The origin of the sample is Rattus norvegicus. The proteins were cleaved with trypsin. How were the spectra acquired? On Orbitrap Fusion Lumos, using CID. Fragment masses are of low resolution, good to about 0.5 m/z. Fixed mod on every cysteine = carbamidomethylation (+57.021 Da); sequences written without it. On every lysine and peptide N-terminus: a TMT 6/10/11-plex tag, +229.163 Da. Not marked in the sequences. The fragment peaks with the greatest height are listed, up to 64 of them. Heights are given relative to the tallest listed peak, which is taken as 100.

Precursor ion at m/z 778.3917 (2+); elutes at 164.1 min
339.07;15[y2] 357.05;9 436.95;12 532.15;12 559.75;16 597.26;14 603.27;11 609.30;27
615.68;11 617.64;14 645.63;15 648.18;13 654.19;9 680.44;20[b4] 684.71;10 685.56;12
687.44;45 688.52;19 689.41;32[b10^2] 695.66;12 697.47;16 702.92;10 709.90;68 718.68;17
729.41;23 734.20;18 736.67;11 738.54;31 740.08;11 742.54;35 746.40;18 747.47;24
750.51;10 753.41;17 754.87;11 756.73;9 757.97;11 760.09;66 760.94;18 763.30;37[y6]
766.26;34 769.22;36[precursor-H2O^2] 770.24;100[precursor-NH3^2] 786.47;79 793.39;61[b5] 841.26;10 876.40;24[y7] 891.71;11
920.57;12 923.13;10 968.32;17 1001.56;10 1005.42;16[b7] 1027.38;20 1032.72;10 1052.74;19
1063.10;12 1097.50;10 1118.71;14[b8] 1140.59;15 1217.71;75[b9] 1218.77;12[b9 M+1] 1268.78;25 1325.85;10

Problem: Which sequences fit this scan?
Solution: AHEILPDLVCC 98%